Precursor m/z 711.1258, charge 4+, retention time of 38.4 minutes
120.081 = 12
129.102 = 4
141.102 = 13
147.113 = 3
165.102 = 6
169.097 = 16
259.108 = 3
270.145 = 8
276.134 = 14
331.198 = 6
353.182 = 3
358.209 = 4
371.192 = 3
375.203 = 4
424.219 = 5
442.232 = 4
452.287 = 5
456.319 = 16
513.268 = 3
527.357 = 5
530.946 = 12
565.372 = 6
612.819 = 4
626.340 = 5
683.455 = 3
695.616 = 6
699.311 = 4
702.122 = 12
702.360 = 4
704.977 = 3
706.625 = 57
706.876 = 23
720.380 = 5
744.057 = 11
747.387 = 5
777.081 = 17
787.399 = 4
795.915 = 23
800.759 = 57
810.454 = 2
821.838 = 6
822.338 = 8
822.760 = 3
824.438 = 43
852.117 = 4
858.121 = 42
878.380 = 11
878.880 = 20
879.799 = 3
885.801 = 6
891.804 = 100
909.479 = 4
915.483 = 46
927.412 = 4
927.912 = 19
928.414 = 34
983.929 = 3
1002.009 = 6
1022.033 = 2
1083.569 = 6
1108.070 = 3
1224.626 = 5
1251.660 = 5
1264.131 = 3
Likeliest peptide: PATTAAVARPSVEPPATPSPRPSASSPNK
Conf.: secure
Modifications: none | Elemental formula: C122H201N37O41 | Precursor error: -1.4 ppm | Explained intensity: 68% | Bonds covered: 15 of 28 | Taxon: Rhodotorula toruloides
Peak labels:
ion	m/z
y1-H2O	129.102
a2	141.102
y1	147.113
b2	169.097
b3	270.145
b4-H2O	353.182
y3	358.209
b4	371.192
b5-H2O	424.219
b5	442.232
b6	513.268
y16(3+)	530.946
y12(2+)	612.819
b13(2+)	626.340
precursor-H2O(4+)	706.625
precursor-NH3(4+)	706.876
y21(3+)	720.380
y22(3+)	744.057
y15(2+)	747.387
y23(3+)	777.081
y8	787.399
y16(2+)	795.915
y24(3+)	800.759
y25(3+)	824.438
y26(3+)	858.121
y27(3+)	891.804
y28(3+)	915.483
y20(2+)	1002.009
y12	1224.626
b13	1251.660

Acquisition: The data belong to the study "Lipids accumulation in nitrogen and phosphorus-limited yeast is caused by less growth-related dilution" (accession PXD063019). Species listed for the study: Yarrowia lipolytica and Rhodotorula toruloides. Sample details: strain: IFO0880; material: cells; method: label-free data-dependent acquisition, Orbitrap Fusion Lumos. Digested with trypsin. The experiment used HCD for fragmentation.